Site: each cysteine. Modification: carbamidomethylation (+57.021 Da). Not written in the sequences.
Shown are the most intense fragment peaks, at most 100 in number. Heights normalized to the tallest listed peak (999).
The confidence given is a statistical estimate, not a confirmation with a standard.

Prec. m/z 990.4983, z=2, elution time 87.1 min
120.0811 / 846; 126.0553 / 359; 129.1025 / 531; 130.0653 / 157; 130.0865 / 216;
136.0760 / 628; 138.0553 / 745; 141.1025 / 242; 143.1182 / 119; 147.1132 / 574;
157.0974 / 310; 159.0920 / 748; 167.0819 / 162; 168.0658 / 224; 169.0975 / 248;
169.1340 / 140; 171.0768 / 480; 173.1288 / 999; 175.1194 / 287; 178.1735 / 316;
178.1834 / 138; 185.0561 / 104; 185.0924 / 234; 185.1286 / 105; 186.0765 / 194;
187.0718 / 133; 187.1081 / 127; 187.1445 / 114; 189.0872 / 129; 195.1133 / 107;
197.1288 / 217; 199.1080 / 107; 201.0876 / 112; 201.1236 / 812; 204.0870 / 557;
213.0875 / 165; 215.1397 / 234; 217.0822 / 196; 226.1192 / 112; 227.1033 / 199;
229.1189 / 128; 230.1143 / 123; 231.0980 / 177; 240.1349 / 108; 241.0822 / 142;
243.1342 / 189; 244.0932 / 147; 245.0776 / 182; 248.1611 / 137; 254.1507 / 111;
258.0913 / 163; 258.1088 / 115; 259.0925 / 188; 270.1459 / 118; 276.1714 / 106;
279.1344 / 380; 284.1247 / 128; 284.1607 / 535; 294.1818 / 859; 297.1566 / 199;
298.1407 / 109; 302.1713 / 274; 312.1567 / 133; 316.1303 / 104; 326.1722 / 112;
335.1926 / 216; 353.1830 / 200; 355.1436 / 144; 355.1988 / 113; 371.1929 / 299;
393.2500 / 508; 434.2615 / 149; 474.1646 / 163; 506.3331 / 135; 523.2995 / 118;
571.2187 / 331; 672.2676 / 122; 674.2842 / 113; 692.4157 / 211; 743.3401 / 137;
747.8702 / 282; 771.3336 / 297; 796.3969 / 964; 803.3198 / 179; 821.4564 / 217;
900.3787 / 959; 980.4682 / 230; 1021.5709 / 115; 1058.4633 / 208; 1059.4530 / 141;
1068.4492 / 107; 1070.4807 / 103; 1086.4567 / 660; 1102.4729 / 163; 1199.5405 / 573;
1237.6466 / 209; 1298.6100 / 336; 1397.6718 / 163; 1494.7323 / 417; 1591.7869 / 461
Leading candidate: SLTSPPCTDTVEWIVFK (prob. 99%)
PTMs: only the fixed ones | Chemical formula: C90H138N20O28S | Error: +5.6 ppm | Bonds covered: 13 of 16 | Species: Mus musculus
Peak identities: immonium F (120.08), y1-H2O (129.10), y1-NH3 (130.09), y1 (147.11), immonium W (159.09), a2 (173.13), b2 (201.12), y2-H2O (276.17), b3-H2O (284.16), y2 (294.18), b3 (302.17), int PPC (355.14), b4-H2O (371.19), y3 (393.25), int PCTD (474.16), y4 (506.33), int PPCTD (571.22), int PPCTDT (672.27), int PCTDTV (674.28), y5 (692.42), b7 (743.34), y12^2+ (747.87), y13^2+ (796.40), y6 (821.46), y8 (1021.57), y10 (1237.65), y11 (1397.67), y12 (1494.73), y13 (1591.79)

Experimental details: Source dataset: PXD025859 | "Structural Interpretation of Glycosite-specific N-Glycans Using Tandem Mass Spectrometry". Recorded for this sample: organism: Mus musculus; material: brain; treatment: sialidase. The protein sample was treated with trypsin for digestion. Spectra from Orbitrap Fusion Lumos, fragmentation method HCD.